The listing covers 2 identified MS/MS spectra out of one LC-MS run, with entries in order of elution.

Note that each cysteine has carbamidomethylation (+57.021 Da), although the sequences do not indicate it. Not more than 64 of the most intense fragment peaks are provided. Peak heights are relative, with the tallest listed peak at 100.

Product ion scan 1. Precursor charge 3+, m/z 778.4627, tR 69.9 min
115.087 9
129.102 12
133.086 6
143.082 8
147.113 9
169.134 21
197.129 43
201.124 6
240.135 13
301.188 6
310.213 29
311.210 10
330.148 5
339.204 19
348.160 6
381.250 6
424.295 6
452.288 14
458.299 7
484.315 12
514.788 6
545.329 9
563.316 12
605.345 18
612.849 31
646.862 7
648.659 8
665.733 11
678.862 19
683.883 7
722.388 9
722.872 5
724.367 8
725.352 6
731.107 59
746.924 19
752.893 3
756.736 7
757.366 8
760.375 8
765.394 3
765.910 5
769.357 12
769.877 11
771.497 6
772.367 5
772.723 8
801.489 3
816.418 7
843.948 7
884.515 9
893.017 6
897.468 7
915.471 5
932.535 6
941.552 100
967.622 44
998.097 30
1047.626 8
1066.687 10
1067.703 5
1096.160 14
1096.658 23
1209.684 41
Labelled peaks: y1 147.11 | y4 458.30 | y5 545.33 | y7 771.50 | y9 967.62 | y9++ 484.32 | y10 1066.69 | y16++ 893.02 | y17++ 941.55 | y18++ 998.10 | y19++ 1047.63 | y20++ 1096.16 | y20+++ 731.11 | b2 143.08 | b3 240.14 | b4 339.20 | b5 452.29 | b13++ 683.88 | y1-H2O 129.10 | y16-NH3++ 884.52 | a2 115.09 | a4 311.21 | a5 424.30 | internal PVL 310.21 | internal APVL 381.25 | y20++ iso1 1096.66
Peptide call: AAPVLPTTHNHKVPVLISPTLK
Probability: 99%
Molecular formula: C108H181N29O28; Matched intensity: 54%; Measured neutral mass: 2332.366 Da

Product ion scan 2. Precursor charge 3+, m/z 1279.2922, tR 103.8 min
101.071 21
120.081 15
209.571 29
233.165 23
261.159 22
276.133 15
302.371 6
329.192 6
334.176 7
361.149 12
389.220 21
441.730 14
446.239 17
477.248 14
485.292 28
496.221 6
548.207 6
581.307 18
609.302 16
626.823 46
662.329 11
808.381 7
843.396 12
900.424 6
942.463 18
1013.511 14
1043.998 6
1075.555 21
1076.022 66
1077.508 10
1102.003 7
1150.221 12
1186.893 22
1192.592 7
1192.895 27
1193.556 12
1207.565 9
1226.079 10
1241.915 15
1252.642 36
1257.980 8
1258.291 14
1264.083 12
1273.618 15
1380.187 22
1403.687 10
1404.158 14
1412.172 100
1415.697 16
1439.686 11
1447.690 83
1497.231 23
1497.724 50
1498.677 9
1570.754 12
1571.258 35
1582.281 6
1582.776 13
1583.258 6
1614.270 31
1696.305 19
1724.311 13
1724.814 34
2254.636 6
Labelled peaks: y3 329.19 | y4 485.29 | y9++ 441.73 | y10++ 477.25 | y13 1252.64 | y13++ 626.82 | y16++ 808.38 | y21++ 1076.02 | y27++ 1412.17 | y28++ 1447.69 | y29++ 1497.23 | y30++ 1570.75 | y31++ 1614.27 | y33++ 1724.31 | b2 261.16 | b3 389.22 | b4 446.24 | b5 609.30 | b7 843.40 | b8 942.46 | b9 1013.51 | y21-CH4SO++ 1044.00 | y27-NH3++ 1403.69 | y28-CH4SO++ 1415.70 | y31-CH4SO++ 1582.28 | b22-H2O++ 1226.08 | a2 233.17 | a5 581.31 | prec-NH3+++ 1273.62 | internal FQ 276.13 | internal SFV 334.18 | internal FQGY 496.22 | immonium Q 101.07 | immonium F 120.08 | y29++ iso1 1497.72 | y30++ iso1 1571.26 | y31-CH4SO++ iso1 1582.78 | y33++ iso1 1724.81
Peptide call: IFQGYSFVAPSILFDHNNAVM(ox)TDGLEAPGAGDRPGR
Probability: 90%
Molecular formula: C170H255N47O53S; Matched intensity: 73%; Measured neutral mass: 3834.855 Da

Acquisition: The sample under study is from Homo sapiens. Conditions of this sample: material: cultured breast cancer cells; fraction: 01. The protease used was trypsin. Fragmentation was carried out by HCD.